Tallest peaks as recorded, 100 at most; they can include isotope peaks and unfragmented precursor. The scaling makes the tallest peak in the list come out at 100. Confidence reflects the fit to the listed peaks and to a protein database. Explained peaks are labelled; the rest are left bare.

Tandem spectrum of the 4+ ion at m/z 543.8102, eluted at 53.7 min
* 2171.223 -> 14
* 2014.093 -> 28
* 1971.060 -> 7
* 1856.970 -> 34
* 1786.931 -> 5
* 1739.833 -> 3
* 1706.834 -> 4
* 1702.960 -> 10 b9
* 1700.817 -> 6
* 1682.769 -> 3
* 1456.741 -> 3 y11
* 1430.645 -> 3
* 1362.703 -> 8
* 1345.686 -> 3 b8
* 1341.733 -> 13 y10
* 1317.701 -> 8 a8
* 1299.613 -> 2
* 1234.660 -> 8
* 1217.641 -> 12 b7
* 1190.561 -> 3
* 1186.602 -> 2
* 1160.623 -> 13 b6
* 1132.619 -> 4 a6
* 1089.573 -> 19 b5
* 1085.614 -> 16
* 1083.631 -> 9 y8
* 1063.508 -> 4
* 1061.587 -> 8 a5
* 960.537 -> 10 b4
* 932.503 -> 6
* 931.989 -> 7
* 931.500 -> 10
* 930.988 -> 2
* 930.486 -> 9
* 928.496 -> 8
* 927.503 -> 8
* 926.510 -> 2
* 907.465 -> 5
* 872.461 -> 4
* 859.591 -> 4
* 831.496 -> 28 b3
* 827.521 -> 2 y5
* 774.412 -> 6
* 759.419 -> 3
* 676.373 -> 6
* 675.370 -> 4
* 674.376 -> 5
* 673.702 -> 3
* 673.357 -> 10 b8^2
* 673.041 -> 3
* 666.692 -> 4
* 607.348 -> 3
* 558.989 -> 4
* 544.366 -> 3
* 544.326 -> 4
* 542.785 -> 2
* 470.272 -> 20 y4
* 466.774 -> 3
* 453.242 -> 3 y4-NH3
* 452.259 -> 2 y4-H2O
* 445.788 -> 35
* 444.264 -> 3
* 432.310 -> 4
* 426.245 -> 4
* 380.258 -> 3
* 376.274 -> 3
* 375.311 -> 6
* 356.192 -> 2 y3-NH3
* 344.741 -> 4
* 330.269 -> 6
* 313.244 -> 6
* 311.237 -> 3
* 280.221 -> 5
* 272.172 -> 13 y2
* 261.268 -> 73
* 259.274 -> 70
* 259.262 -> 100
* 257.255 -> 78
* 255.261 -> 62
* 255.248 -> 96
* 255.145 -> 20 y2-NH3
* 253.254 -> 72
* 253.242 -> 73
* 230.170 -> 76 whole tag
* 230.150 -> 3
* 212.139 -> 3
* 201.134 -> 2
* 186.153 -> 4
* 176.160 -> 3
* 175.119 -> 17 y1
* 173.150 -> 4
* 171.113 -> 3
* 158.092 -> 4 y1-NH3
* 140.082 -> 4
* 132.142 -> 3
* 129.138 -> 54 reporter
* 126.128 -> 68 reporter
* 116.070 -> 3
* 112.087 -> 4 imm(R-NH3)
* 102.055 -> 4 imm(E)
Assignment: (tmt)-K(tmt)EDEEAGQK(tmt)PTPR 99%
Molecular formula: C85[13C]12H161N22[15N]3O30
Monoisotopic mass: 2171.2155 Da
Error: -1.7 ppm
Explained intensity: 30%
Cleavages seen: 10 of 12
Protein's organism: Mytilus galloprovincialis
Observed mass: 2171.212 Da
Specificity: one end was not made by the enzyme

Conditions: The sample was taken from Mytilus galloprovincialis. Sample conditions: material: oocytes; multiplexed conditions: seawater control, DMSO 1.5 M, ethylene glycol 1.5 M, each cryoprotectant with flash freezing or monitored slow freezing; fraction: 3. Enzyme: trypsin. Acquired on LTQ Orbitrap Elite.